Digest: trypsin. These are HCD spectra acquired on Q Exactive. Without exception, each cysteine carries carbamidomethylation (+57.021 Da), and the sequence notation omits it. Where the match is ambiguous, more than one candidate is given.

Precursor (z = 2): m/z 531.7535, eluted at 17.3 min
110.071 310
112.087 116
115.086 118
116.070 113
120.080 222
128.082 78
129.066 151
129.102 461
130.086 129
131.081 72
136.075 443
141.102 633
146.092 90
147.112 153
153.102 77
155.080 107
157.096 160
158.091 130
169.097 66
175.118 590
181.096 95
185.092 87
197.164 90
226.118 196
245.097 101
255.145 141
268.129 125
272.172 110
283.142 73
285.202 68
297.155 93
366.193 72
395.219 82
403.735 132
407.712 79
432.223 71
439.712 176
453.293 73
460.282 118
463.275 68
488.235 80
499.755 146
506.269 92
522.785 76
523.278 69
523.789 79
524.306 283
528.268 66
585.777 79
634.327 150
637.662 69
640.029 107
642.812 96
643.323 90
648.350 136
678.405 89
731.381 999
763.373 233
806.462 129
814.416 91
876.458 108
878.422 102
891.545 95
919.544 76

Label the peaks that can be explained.
175.118 = y1; 272.172 = y2; 506.269 = y4; 634.327 = y6; 731.381 = y7; 366.193 = y7++; 878.422 = y8; 439.712 = y8++; 488.235 = y9++; 185.092 = b2; 158.091 = y1-NH3; 255.145 = y2-NH3; 814.416 = y8-CH4SO; 407.712 = y8-CH4SO++; 268.129 = b3-CH4SO; 157.096 = a2; 499.755 = precursor-CH4SO++; 226.118 = int. PGA; 297.155 = int. PGAA; 112.087 = R-NH3 immonium; 136.075 = Y immonium

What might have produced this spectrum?
SPM(+15.99)PGAAYPR
ID confidence: very high, 99%
Not ruled out: n/a

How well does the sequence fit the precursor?
The calculated m/z is 531.7555, so the error is -3.7 ppm.

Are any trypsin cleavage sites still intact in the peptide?
There are none.